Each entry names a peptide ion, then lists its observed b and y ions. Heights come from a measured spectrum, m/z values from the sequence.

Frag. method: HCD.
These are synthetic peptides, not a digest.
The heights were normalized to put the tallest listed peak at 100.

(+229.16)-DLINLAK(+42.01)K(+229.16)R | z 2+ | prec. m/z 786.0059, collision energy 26
175.119	26	y1
345.197	63	b1
458.281	19	b2
500.827	4	y6^2
532.377	5	y2
557.369	5	y7^2
571.365	21	b3
613.911	100	y8^2
685.408	13	b4
698.950	12	b8^2
773.519	14	y4
798.492	13	b5
869.529	5	b6
1000.646	23	y6
1113.731	12	y7
1226.815	16	y8
1396.893	18	b8

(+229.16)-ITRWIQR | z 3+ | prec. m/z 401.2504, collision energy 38
175.119	100	y1
300.705	59	b3^2
303.178	53	y2
343.254	39	b1
393.745	22	b4^2
416.262	61	y3
430.248	18	y6^2
444.302	19	b2
450.287	15	b5^2
514.316	24	b6^2
602.341	51	y4

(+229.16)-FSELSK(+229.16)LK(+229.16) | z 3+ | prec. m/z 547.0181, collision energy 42
376.276	100	y1
377.239	55	b1
423.812	10	y3^2
464.271	34	b2
467.328	24	y4^2
489.360	65	y2
523.871	41	y5^2
575.847	33	b6^2
588.392	18	y6^2
593.313	77	b3
631.908	66	y7^2
706.397	31	b4
793.429	21	b5
846.618	5	y3
933.650	14	y4
1046.734	3	y5
1262.808	4	y7

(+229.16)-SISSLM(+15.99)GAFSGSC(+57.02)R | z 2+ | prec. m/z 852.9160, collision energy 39
175.119	43	y1
317.202	100	b1
335.150	11	y2
422.182	5	y3
430.286	52	b2
479.203	27	y4
517.318	35	b3
566.235	11	y5
604.350	48	b4
713.304	11	y6
717.434	34	b5
784.341	10	y7
841.362	27	y8
921.491	3	b7
992.528	4	b8

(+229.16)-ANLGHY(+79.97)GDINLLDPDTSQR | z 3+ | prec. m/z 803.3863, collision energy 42
175.119	18	y1
301.207	8	b1
303.178	4	y2
352.172	1	y6^2
361.711	39	b5^2
390.210	5	y3
415.250	22	b2
483.226	28	b6^2
491.257	55	y4
511.737	21	b7^2
528.334	18	b3
569.250	100	b8^2
585.356	73	b4
606.284	4	y5
625.792	5	b9^2
682.814	15	b10^2
703.337	95	y6
722.415	13	b5
739.356	1	b11^2
818.364	6	y7
931.448	5	y8
1044.532	2	y9
1137.493	3	b8
1158.575	2	y10

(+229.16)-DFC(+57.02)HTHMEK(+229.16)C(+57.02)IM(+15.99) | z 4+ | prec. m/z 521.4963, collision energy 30
166.053	55	y1
279.137	10	y2
345.197	17	b1
395.181	6	b4^2
429.853	10	b8^3
445.705	8	b5^2
492.266	3	b2
514.234	20	b6^2
548.939	50	b9^3
579.755	5	b7^2
580.263	4	y11^3
602.283	100	b10^3
639.977	37	b11^3
644.276	8	b8^2
647.811	3	y8^2
652.296	9	b3
716.341	5	y9^2
789.355	5	b4
890.403	6	b5

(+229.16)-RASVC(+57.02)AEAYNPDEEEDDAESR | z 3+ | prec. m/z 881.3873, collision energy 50
175.119	72	y1
193.639	7	b1^2
262.151	100	y2
272.674	22	b3^2
322.208	8	b4^2
386.271	24	b1
391.194	8	y3
402.223	86	b5^2
437.742	25	b6^2
457.308	6	b2
462.231	80	y4
502.263	55	b7^2
537.782	10	b8^2
544.340	16	b3
577.258	38	y5
643.409	16	b4
692.285	11	y6
803.440	16	b5
821.327	7	y7
874.477	15	b6
950.370	5	y8
1003.519	38	b7
1074.556	3	b8
1079.412	6	y9
1194.439	4	y10

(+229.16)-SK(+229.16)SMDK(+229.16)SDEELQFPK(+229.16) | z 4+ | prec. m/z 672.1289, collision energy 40
237.168	14	y2^2
317.202	6	b1
337.734	2	b2^2
376.276	38	y1
381.250	2	b3^2
446.770	2	b4^2
455.611	1	b6^3
473.328	100	y2
484.621	1	b7^3
504.283	17	b5^2
522.964	35	b8^3
560.316	3	y7^2
565.978	15	b9^3
608.992	37	b10^3
620.397	18	y3
646.687	10	b11^3
682.912	2	b6^2
689.373	10	b12^3
726.428	1	b7^2
748.456	5	y4
783.942	18	b8^2
839.974	2	y10^2
848.463	10	b9^2
861.540	2	y5
912.984	25	b10^2
969.526	7	b11^2
1006.524	2	y13^2
1007.560	9	b5
1033.556	5	b12^2
1119.625	2	y7

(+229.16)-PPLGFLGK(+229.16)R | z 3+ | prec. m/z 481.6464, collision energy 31
175.119	59	y1
295.203	9	y3^2
327.223	9	b1
351.745	9	y4^2
425.279	5	y5^2
453.790	9	y6^2
510.332	5	y7^2
537.360	14	b3
558.858	100	y8^2
589.398	41	y3
594.381	95	b4
634.910	91	b8^2
741.450	95	b5
854.534	9	b6
906.572	9	y6
1019.656	5	y7
1116.709	41	y8

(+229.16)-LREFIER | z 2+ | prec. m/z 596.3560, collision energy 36
175.119	100	y1
304.162	5	y2
343.254	6	b1
388.237	3	b4^2
417.246	2	y3
425.233	2	y6^2
444.779	3	b5^2
499.355	6	b2
509.300	17	b6^2
564.314	13	y4
628.398	5	b3
693.357	10	y5
775.466	3	b4
849.458	1	y6
888.550	8	b5
1017.593	75	b6

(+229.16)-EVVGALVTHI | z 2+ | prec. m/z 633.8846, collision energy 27
269.161	100	y2
359.213	6	b1
370.208	66	y3
458.281	6	b2
469.277	10	y4
557.350	8	b3
568.337	99	b9^2
582.361	4	y5
614.371	4	b4
685.408	24	b5
710.420	3	y7
798.492	34	b6
809.488	2	y8
897.561	56	b7
908.556	3	y9
998.608	68	b8